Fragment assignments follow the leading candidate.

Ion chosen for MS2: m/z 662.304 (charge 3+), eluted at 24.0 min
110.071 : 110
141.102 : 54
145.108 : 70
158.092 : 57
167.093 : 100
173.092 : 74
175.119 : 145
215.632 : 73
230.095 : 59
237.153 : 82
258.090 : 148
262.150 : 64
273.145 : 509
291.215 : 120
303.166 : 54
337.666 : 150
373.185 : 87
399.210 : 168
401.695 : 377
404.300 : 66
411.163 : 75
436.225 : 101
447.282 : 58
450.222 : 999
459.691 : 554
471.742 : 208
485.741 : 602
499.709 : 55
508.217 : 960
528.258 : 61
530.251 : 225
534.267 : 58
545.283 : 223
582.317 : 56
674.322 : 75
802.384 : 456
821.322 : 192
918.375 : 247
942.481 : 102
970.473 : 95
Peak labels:
* 110.071 = imm(H)
* 145.108 = whole tag
* 158.092 = y1-NH3
* 175.119 = y1
* 215.632 = b2++
* 230.095 = PC[+57.0215]-CO internal
* 258.090 = PC[+57.0215] internal
* 262.150 = y2
* 273.145 = b3++
* 337.666 = b4++
* 373.185 = b5++
* 399.210 = y3
* 401.695 = b6++
* 411.163 = y6++
* 450.222 = b7++
* 459.691 = y7++
* 485.741 = b8++
* 499.709 = y8-NH3++
* 508.217 = y8++
* 528.258 = b3-NH3
* 530.251 = y4
* 534.267 = b9++
* 545.283 = b3
* 674.322 = b4
* 802.384 = b6
* 821.322 = y6
* 918.375 = y7
* 942.481 = a8
* 970.473 = b8
Candidate peptides:
1. [+144.1021]-ERDEAGPAPPC[+57.0215]MMHSR, 0.99
Modifications: an iTRAQ 4-plex tag on the N-terminus and carbamidomethylation on C11
Theoretical neutral mass: 1983.8835 Da
Intensity explained: 88%
Bonds covered: 13 of 15
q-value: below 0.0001
Protein's organism: Homo sapiens
Neutral mass: 1983.890 Da

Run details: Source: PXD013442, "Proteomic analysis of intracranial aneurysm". The sample is from Homo sapiens. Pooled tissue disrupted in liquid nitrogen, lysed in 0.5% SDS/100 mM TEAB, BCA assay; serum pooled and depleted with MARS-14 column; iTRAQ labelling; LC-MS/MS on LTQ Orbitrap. Recorded for this sample: material: brain vessel tissue; groups in itraq mix: control and three intracranial aneurysm subgroups (pooled). Peptides were produced with trypsin as the protease. Instrument: LTQ Orbitrap, HCD.